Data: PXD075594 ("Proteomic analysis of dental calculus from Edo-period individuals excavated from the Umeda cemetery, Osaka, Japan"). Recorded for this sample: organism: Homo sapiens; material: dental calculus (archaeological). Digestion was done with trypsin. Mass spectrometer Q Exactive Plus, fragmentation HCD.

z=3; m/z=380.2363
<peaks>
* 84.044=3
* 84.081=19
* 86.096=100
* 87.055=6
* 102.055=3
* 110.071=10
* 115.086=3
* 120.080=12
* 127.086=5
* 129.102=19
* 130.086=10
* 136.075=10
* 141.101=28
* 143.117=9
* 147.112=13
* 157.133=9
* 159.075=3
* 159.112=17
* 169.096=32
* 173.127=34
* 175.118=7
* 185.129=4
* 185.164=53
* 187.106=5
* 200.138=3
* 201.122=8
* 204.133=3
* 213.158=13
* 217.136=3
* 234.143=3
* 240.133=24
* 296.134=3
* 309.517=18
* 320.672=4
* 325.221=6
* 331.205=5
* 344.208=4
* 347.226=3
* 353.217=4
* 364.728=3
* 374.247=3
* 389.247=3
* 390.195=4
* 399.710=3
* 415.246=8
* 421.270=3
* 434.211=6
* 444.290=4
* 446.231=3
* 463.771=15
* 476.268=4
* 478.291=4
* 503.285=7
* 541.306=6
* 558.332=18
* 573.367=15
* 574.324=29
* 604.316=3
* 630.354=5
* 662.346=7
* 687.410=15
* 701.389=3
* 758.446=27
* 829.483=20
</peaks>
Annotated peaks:
immonium K-NH3	84.081
immonium L/I	86.096
y1-H2O	129.102
y1-NH3	130.086
internal-PA-CO	141.101
y1	147.112
internal-AI-CO	157.133
internal-PA	169.096
internal-AI	185.129
a2	185.164
y2-H2O	200.138
y2-NH3	201.122
b2	213.158
internal-PAA	240.133
y9^3	309.517
y6^2	344.208
internal-LPAA	353.217
y3	374.247
y8^2	415.246
y9^2	463.771
y4	503.285
y5	574.324
y6	687.410
y7	758.446
y8	829.483
Sequence: VLPAAIAQ(deam)RAK (prob. 0.99)
Modified residues: deamidation on Q8
Chemical formula: C51H91N15O14
Precursor mass error: +0.1 ppm
Explained intensity: 66%
Observed mass: 1137.687 Da
Order taken from the database: V1-L2, R9-A10